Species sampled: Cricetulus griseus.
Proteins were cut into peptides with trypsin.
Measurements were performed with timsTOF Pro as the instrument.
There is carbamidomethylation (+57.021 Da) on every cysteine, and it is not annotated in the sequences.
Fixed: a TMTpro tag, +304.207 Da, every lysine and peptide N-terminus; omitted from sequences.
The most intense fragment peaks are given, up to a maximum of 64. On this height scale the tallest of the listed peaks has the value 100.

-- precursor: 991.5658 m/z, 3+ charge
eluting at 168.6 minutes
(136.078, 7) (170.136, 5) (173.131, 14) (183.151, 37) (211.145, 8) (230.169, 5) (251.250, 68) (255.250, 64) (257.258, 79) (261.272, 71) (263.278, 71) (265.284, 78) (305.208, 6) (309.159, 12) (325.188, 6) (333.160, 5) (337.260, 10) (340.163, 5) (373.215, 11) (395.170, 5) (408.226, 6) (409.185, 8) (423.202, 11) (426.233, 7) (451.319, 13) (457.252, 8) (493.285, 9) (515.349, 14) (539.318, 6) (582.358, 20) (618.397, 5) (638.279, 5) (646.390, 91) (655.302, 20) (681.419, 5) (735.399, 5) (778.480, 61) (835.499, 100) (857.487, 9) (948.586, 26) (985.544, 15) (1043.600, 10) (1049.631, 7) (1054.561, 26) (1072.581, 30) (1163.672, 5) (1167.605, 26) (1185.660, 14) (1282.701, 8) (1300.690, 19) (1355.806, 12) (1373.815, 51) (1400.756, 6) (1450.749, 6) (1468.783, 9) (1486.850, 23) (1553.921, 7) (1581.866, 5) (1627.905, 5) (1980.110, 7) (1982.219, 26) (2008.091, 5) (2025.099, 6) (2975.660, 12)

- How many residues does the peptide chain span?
  The peptide has 22 residues.

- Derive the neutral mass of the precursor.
  Result 2971.676 Da; calc: (m/z − 1.00728) × 3.

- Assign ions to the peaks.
  211.145 = int. LP; 325.188 = int. PLN; 340.163 = int. PNQ; 426.233 = int. PLNT; 451.319 = y1; 515.349 = b2; 539.318 = int. PLNTL; 582.358 = y2; 618.397 = a3; 646.390 = b3; 655.302 = int. PNQSID; 778.480 = y4; 835.499 = y5; 857.487 = b5; 948.586 = y6; 985.544 = b6; 1049.631 = y7; 1054.561 = b7-18; 1072.581 = b7; 1163.672 = y8; 1185.660 = b8; 1300.690 = b9; 1355.806 = y10-18; 1373.815 = y10; 1468.783 = b11-18; 1486.850 = precursor(2+); 1581.866 = b12-18; 2008.091 = b16-17; 2025.099 = b16

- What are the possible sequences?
  PLMPNQSIDVSLPLNTLGPVMK, very strong, 99%

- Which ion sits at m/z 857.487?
  m/z 857.487 is b5: the first 5 residues (PLMPN), charge 1+.